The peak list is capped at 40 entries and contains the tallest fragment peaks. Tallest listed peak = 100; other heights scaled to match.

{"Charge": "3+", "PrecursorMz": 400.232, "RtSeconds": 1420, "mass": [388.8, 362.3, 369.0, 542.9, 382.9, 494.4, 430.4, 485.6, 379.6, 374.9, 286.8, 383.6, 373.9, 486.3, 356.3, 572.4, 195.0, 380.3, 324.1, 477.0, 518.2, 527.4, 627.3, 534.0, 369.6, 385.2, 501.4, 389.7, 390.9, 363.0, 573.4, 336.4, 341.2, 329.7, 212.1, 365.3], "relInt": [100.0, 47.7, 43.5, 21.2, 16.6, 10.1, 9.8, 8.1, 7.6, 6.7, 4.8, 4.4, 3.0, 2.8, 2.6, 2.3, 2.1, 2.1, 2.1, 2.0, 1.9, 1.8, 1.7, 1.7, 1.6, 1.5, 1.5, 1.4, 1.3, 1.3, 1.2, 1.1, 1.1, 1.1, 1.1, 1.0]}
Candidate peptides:
1. NPQTGEAIKIK (confident)
Mods: none | Calculated mass: 1197.6717 Da | Matched intensity: 35% | Cleavages seen: 5 of 10 | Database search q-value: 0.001 | Neutral mass: 1197.674 Da | Order not shown by the fragments: G5-E6, A7-K11
Peak assignments: y5++ (286.8) | y10+++ (362.3) | y7++ (379.6) | y8++ (430.4) | y9-H2O++ or y9-NH3++ (485.6) | y9++ (494.4) | y10++ (542.9) | y5 (572.4)

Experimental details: The sample derives from Granulicella sp. Sample conditions: strain: 5B5; genome: CP046444; material: cells (cytosolic protein extract); time: day 4 of growth; medium: PSYL5 medium. The enzyme used for digestion was trypsin. Fragmentation: CID; instrument: LTQ Orbitrap Velos. Fragment m/z values are accurate only to about 0.5.